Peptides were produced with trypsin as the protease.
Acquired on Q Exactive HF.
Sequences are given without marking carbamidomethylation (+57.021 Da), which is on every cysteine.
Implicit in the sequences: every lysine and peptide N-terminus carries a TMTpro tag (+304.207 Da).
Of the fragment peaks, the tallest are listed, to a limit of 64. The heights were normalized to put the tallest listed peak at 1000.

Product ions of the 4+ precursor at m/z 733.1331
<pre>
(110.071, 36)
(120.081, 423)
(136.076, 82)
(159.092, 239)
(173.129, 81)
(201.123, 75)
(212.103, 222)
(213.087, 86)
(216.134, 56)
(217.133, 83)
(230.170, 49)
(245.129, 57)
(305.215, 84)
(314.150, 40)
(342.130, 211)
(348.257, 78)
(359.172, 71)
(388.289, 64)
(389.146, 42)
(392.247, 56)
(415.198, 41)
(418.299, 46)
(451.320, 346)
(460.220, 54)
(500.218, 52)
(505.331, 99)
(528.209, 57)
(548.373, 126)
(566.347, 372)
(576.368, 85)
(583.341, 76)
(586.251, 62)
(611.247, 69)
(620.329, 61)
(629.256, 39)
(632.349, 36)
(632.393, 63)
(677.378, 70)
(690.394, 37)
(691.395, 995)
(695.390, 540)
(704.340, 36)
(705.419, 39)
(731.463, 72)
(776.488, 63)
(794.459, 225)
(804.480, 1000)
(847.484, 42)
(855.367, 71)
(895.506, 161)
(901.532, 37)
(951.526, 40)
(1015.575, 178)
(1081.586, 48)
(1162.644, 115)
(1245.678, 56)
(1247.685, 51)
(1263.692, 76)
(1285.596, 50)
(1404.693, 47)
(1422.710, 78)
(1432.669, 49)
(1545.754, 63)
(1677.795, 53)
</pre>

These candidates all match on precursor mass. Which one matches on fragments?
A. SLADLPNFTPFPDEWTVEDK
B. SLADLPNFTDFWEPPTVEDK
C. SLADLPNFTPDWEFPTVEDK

Answer: A (SLADLPNFTPFPDEWTVEDK). A count of matched b and y ions gives 16 for A, 14 for B and 14 for C.

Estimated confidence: confident, 99%
Peak annotations:
451.32  y1 +K
566.35  y2 +D
695.39  y3 +E
794.46  y4 +V
895.51  y5 +T
1081.59  y6 +W
1422.71  y9 +PDE
392.25  b1 +S
505.33  b2 +L
576.37  b3 +A
691.40  b4 +D
804.48  b5 +L
901.53  b6 +P
1015.58  b7 +N
1162.64  b8 +F
1263.69  b9 +T
677.38  y3-18
1404.69  y9-18
1245.68  b9-18
548.37  a3
776.49  a5
173.13  internal TV-28
201.12  internal TV
212.10  internal PN
213.09  internal PD
217.13  internal PF-28
245.13  internal PF
342.13  internal PDE
359.17  internal PNF
460.22  internal PNFT
528.21  internal PDEW
586.25  internal PFPDE
629.26  internal PDEWT
704.34  internal PNFTPF
120.08  imm F
159.09  imm W
305.22  tag ion